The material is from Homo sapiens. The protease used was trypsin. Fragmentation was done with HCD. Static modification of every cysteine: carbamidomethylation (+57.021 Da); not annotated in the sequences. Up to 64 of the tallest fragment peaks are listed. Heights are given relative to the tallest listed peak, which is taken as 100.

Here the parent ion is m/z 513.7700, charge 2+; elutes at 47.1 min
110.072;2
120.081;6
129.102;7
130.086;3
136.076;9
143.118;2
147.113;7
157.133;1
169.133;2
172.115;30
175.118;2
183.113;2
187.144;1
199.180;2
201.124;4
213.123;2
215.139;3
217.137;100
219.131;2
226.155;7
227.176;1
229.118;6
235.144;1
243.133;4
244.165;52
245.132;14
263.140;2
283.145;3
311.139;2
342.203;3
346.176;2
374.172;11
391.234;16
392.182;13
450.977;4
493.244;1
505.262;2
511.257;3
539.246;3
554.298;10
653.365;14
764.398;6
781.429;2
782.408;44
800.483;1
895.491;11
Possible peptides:
#1 MIQ(deam)VYFPK | 0.99
Modifications: deamidation on Q3; Elemental formula: C50H75N9O12S; Matched intensity: 84%; Bonds covered: 7 of 7; Protein's organism: Homo sapiens; Neutral mass: 1025.525 Da; Order not shown by the fragments: none
Explained peaks:
| m/z | ion |
|---|---|
| 120.08 | Imm-F |
| 129.10 | y1-H2O |
| 130.09 | y1-NH3 |
| 136.08 | Imm-Y |
| 147.11 | y1 |
| 201.12 | int(Q(deam)V-CO) |
| 215.14 | int(IQ(deam)-CO) |
| 217.14 | a2 |
| 226.16 | y2-H2O |
| 229.12 | int(Q(deam)V) |
| 235.14 | int(VY-CO) |
| 243.13 | int(IQ(deam)) |
| 244.17 | y2 |
| 245.13 | b2 |
| 263.14 | int(VY) |
| 283.15 | int(YF-CO) |
| 311.14 | int(YF) |
| 342.20 | int(IQ(deam)V) |
| 346.18 | a3 |
| 374.17 | b3 |
| 391.23 | y3 |
| 392.18 | int(Q(deam)VY) |
| 505.26 | int(IQ(deam)VY) |
| 539.25 | int(Q(deam)VYF) |
| 554.30 | y4 |
| 653.37 | y5 |
| 782.41 | y6 |
| 895.49 | y7 |